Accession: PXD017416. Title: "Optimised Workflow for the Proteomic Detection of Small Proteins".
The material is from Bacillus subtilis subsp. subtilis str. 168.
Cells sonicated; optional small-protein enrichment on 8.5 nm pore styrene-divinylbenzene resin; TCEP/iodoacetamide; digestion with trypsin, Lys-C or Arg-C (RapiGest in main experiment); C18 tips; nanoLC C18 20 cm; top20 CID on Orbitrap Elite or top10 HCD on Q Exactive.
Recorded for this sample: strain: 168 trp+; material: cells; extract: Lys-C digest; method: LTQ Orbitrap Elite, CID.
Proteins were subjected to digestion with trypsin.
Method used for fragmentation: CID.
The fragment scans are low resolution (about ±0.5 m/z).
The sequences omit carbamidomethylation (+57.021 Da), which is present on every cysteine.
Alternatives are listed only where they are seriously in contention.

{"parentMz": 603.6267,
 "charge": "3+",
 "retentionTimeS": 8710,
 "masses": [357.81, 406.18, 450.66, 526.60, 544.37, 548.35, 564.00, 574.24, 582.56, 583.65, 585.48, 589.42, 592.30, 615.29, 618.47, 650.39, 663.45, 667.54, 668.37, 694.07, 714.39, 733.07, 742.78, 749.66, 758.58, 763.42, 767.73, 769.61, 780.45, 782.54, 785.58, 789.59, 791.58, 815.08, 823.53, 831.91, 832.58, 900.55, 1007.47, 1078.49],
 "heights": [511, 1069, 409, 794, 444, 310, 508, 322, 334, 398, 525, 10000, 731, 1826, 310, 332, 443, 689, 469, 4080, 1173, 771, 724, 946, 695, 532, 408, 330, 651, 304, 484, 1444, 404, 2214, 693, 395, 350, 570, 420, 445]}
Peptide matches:
#1 [Carbamyl]-HIEPFIEDAVAEMHK	90%
Modified residues: carbamylation on the N-terminus | Elemental formula: C80H121N21O25S | Theoretical neutral mass: 1807.8563 Da | Error: +1.1 ppm | Share of listed intensity explained: 39% | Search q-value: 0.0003 | Taxon: Bacillus subtilis | Observed mass: 1807.858 Da | Stretches of unproven order: P4-F5, E12-K15
Peak annotations:
mz,ion
406.18,b3-NH3
544.37,y4
548.35,b9^2
615.29,y5
667.54,b5
694.07,y12^2
714.39,y6
749.66,y13-H2O^2
758.58,y13^2
780.45,b6
785.58,y7
815.08,y14^2
900.55,y8